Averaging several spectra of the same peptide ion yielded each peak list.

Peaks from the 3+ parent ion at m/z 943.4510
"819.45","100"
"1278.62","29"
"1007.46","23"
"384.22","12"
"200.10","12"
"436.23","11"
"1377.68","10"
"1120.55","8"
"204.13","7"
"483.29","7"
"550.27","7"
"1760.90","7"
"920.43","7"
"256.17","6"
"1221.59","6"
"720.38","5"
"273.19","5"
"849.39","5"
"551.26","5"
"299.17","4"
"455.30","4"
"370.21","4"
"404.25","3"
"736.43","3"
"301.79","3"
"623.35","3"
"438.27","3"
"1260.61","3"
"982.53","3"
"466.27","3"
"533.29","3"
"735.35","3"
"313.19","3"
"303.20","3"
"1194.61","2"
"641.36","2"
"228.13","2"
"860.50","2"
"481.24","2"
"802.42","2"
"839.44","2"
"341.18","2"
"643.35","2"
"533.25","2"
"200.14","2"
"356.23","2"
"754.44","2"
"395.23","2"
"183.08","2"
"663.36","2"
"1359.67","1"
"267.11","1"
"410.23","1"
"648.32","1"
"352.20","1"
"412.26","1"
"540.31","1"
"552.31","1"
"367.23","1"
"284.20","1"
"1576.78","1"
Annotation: y2 (204.13) | y3 (303.20) | y4 (404.25) | y5 (533.29) | y6 (648.32) | y7 (735.35) | y8 (849.39) | y9 (920.43) | y10 (1007.46) | y11 (1120.55) | y12 (1221.59) | y13 (1278.62) | y14 (1377.68) | y16 (1576.78) | y18 (1760.90) | y13-H2O (1260.61) | y14-H2O (1359.67) | int. AIA (256.17) | int. AQV (299.17) | int. IAQ (313.19) | int. AIAQ (384.22) | int. IAQV (412.26)
Top candidate: ALS(ph)VPCSDSKAIAQVGTISANSDETVGK
ID confidence: uncertain, 50%
Also possible: ALSVPCS(ph)DSKAIAQVGTISANSDETVGK [outside chance, 30%]; ALSVPCSDS(ph)KAIAQVGTISANSDETVGK [outside chance, 20%]
Organism: Escherichia coli

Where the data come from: Derived from Escherichia coli. Fragment ions were generated by HCD.